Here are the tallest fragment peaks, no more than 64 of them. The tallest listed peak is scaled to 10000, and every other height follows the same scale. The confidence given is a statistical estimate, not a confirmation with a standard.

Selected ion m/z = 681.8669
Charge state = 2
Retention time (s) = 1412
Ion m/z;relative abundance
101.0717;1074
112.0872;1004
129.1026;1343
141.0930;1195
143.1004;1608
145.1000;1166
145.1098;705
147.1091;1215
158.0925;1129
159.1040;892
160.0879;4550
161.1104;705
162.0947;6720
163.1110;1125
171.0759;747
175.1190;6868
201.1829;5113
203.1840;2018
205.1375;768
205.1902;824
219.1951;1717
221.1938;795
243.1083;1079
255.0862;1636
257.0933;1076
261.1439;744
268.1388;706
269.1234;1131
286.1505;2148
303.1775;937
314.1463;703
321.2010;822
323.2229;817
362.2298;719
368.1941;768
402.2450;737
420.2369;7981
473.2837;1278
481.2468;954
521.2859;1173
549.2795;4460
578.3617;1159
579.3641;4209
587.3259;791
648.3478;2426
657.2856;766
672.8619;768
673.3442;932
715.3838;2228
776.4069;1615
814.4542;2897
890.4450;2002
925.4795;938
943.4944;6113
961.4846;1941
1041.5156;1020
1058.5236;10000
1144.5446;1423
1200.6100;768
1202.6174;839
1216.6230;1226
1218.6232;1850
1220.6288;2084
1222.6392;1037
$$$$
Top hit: (+304.21)-DEVQNAVQR, probability 99%
Modifications: an iTRAQ 8-plex tag on the N-terminus
Calculated monoisotopic mass: 1361.7206 Da
Error: -1.0 ppm
Explained intensity: 44%
Protein match: Collagen alpha-3(VI) chain (COL6A3, P12111)
Protein positions: 1293-1301
Measured neutral mass: 1361.719 Da
Peak identities: {"101.0717": "imm(Q)", "112.0872": "imm(R-NH3)", "158.0925": "y(1)-NH3", "175.1190": "y(1)", "243.1083": "internal QN", "286.1505": "y(2)-NH3", "303.1775": "y(2)", "314.1463": "internal QNA", "402.2450": "y(3)", "420.2369": "b(1)", "473.2837": "y(4)", "521.2859": "a(2)", "549.2795": "b(2)", "587.3259": "y(5)", "648.3478": "b(3)", "672.8619": "prec-H2O++", "673.3442": "prec-NH3++", "715.3838": "y(6)", "776.4069": "b(4)", "814.4542": "y(7)", "890.4450": "b(5)", "925.4795": "y(8)-H2O", "943.4944": "y(8)", "961.4846": "b(6)"}

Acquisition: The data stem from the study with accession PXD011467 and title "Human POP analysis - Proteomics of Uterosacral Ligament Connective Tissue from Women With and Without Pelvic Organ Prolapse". Organism: Homo sapiens. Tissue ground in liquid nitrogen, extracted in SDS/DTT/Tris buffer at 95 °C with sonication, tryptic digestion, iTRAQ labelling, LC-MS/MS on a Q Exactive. enzyme=trypsin. MS/MS acquired on Q Exactive.